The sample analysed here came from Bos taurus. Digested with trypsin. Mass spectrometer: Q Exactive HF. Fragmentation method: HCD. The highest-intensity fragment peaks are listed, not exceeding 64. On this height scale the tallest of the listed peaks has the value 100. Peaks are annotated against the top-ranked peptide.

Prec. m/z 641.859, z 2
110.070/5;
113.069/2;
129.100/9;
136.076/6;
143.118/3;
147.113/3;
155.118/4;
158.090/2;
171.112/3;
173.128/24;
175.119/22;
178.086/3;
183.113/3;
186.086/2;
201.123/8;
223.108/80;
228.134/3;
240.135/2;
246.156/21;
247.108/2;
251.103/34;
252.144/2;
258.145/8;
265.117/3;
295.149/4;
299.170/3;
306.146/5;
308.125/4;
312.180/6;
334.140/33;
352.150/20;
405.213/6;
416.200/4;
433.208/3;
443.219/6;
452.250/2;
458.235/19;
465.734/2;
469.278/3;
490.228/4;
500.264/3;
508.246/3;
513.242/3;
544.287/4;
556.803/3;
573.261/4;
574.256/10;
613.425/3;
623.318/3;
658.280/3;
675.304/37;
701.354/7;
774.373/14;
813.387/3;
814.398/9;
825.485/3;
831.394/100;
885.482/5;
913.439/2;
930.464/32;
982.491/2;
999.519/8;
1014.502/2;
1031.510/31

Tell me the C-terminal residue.
It is arginine (R).

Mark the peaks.
y1 +R = 175.119, y2 +A = 246.156, y4 +PD = 458.235, y5 +D = 573.261, y6 +K = 701.354, y8 +AI = 885.482, y9 +N = 999.519, y9++ = 500.264, y10++ +I = 556.803, b2 +GI = 171.112, b5 +INA = 469.278, b8 +IKD = 825.485, y1-NH3 = 158.090, y9-NH3 = 982.491, b5-NH3 = 452.250, a2 = 143.118

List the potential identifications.
GIINAIKDPDAR
Posterior probability: 99%
Further peaks fit a co-eluting peptide: SYTVGVTMMHR (2+, m/z 641.31): b2 = 251.103, y2 = 312.180, b3 = 352.150, y3 = 443.219, y4 = 574.256, y5 = 675.304, y6 = 774.373, y7 = 831.394, y8 = 930.464, y9 = 1031.510